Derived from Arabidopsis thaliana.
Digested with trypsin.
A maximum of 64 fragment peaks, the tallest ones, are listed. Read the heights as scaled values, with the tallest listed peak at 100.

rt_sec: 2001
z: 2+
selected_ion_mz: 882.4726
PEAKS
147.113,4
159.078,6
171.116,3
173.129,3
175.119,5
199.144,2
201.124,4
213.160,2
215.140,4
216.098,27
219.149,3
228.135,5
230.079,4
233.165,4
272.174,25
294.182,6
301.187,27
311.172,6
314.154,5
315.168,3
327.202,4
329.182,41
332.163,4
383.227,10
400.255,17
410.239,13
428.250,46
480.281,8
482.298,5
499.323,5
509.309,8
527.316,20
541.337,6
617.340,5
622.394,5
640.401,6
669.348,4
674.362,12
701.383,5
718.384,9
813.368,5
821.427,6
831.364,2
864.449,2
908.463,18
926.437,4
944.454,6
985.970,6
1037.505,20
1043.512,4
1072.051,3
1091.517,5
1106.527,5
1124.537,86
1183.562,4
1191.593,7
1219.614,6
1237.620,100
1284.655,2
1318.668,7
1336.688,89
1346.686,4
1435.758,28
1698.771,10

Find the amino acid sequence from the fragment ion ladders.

The neutral mass calculated from the precursor m/z 882.4726 and charge 2+ is 1762.931 Da.

y ladder, starting at 19.018 for water plus a proton, read from the C-terminus:
y1 147.113: +128.095 = K
y2 294.182: +147.069 = F
y 480.281: +186.099 = possibly W, or S + V (order not shown)
y 617.340: +137.059 = H
y 674.362: +57.022 = G
y 821.427: +147.065 = F
y 908.463: +87.036 = S
y 1037.505: +129.042 = E
y 1124.537: +87.032 = S
y 1237.620: +113.083 = L/I
y 1336.688: +99.068 = V
y 1435.758: +99.070 = V
Subtract the last y ion from the whole peptide (MH+): 328.18 = a stretch that the mass alone does not identify

b series (read from the N-terminus; start 1.007, a proton):
b2 159.078: +158.071 = possibly A + S, or G + T (order not shown)
b3 216.098: +57.020 = G
b4 329.182: +113.084 = L/I
b5 428.250: +99.068 = V
b6 527.316: +99.066 = V
b7 640.401: +113.085 = L/I
b 1284.655: +644.254 = a stretch that the mass alone does not identify

Result: (158.071 Da)GLVVLSESFGH(186.099 Da)FK, incomplete where a mass is shown. Read L as L or I.

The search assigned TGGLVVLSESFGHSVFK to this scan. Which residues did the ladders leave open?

TG weighs 158.069, for the gap of 158.071.
SV weighs 186.100, for the gap of 186.099.
The peptide's calculated mass is 1762.925 Da.

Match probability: 0.99
Assignments: 147.113 -> y1, 294.182 -> y2, 480.281 -> y4, 617.340 -> y5, 674.362 -> y6, 821.427 -> y7, 908.463 -> y8, 1037.505 -> y9, 1124.537 -> y10, 1237.620 -> y11, 1336.688 -> y12, 1435.758 -> y13, 718.384 -> y13(2+), 159.078 -> b2, 216.098 -> b3, 329.182 -> b4, 428.250 -> b5, 527.316 -> b6, 640.401 -> b7, 1284.655 -> b13, 1106.527 -> y10-18, 1219.614 -> y11-18, 1318.668 -> y12-18, 311.172 -> b4-18, 410.239 -> b5-18, 509.309 -> b6-18, 622.394 -> b7-18, 301.187 -> a4, 400.255 -> a5, 499.323 -> a6, 173.129 -> int(LS-28), 199.144 -> int(VV), 201.124 -> int(LS), 213.160 -> int(LV), 228.135 -> int(GGL), 327.202 -> int(GGLV)